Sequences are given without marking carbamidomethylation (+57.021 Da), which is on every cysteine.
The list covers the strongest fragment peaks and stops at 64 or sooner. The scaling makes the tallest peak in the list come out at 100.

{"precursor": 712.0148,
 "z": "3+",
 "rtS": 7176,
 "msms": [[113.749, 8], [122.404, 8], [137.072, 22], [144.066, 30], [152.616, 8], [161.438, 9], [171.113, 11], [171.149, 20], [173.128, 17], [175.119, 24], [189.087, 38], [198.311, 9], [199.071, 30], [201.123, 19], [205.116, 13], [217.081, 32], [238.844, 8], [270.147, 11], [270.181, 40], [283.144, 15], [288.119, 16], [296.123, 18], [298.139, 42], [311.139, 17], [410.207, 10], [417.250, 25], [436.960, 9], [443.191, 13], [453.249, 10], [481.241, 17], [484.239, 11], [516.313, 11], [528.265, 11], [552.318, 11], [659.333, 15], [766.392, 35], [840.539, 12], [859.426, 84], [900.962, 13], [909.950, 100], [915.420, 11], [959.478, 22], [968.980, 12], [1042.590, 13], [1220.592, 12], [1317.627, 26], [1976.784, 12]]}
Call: DTVTGETLCDSDKPVVLER
Posterior probability: 99%
Modifications: only the fixed ones; Mass error: -1.6 ppm; Bond coverage: 10 of 18; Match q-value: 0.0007; Source protein: Elongation factor G, chloroplastic (LOC112289622, A0A2K1JQF3); Residues: 472-490; Protein's organism: Physcomitrium patens; Neutral mass: 2133.023 Da
Fragment ions:
TV-CO internal: 173.128
y(1): 175.119
a(2): 189.087
b(2)-H2O: 199.071
TV internal: 201.123
b(2): 217.081
TGE internal: 288.119
b(3)-H2O: 298.139
y(3): 417.250
y(4): 516.313
y(11) 2+: 659.333
y(13) 2+: 766.392
y(7): 840.539
y(15) 2+: 859.426
y(16) 2+: 909.950
y(17) 2+: 959.478
y(9): 1042.590
y(11): 1317.627

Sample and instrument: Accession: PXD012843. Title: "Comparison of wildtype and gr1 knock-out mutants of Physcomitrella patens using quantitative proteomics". Taxonomy: Physcomitrium patens. Recorded for this sample: material: protonema; treatment: high light; time: 1 h; mixed genotypes: wild type background (plastid roGFP2 sensor line) and gr1 knockout. The proteins were cleaved with trypsin. Setup: Q Exactive, HCD.